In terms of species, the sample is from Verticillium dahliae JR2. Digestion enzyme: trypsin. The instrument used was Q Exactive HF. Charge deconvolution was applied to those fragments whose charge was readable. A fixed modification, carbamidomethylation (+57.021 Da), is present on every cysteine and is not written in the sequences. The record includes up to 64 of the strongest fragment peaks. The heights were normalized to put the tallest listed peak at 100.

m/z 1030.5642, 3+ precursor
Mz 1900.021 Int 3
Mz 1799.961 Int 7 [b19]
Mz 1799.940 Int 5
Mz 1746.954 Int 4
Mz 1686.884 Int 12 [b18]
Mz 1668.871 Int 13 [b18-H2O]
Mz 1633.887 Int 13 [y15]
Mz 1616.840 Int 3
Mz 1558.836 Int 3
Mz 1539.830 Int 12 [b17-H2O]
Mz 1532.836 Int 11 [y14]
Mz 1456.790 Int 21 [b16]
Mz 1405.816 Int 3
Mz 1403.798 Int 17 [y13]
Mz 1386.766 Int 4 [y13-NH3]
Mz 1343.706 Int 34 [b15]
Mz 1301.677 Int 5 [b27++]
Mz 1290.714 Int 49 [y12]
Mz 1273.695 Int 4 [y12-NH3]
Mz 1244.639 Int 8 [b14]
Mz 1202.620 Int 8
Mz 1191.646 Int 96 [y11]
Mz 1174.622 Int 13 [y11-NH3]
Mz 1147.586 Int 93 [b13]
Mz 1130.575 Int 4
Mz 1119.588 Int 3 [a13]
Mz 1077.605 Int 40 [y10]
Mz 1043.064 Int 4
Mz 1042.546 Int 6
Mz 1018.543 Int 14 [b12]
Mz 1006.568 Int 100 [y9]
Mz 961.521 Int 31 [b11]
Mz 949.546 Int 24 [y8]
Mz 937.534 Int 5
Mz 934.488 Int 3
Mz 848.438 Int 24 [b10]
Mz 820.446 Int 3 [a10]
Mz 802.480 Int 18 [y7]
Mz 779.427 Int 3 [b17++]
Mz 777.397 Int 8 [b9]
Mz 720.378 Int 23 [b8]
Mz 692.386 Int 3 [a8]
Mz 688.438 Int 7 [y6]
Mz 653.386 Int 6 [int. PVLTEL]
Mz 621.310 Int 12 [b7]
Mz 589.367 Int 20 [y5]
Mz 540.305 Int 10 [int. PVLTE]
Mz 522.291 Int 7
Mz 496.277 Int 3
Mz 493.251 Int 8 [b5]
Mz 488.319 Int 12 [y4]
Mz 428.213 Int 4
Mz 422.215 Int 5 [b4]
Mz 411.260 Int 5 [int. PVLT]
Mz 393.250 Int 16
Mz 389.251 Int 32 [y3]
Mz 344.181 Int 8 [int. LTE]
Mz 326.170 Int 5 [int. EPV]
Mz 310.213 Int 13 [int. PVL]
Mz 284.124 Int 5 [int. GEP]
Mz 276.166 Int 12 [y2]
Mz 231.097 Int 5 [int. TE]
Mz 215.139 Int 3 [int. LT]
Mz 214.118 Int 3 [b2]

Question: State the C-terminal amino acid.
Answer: That is arginine (R).

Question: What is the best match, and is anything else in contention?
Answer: NVAHAGAVGALGEPVLTELVNAGFNVTVLTR
Probability: 99%
Also possible: n/a

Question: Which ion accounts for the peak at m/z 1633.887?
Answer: Identity of m/z 1633.887: y15 - the last 15 residues (TELVNAGFNVTVLTR), charge 1+.

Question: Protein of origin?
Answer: NmrA-like domain-containing protein (BJF96_g5668, A0AA45ALQ7), residues 6 to 36 (not unique: other genes encoding it, 1).

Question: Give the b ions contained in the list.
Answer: b2, b4, b5, b7, b8, b9, b10, b11, b12, b13, b14, b15, b16, b17, b18, b19 and b27.

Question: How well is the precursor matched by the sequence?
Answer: Referenced to the computed m/z of 1030.5629, the error is +1.2 ppm.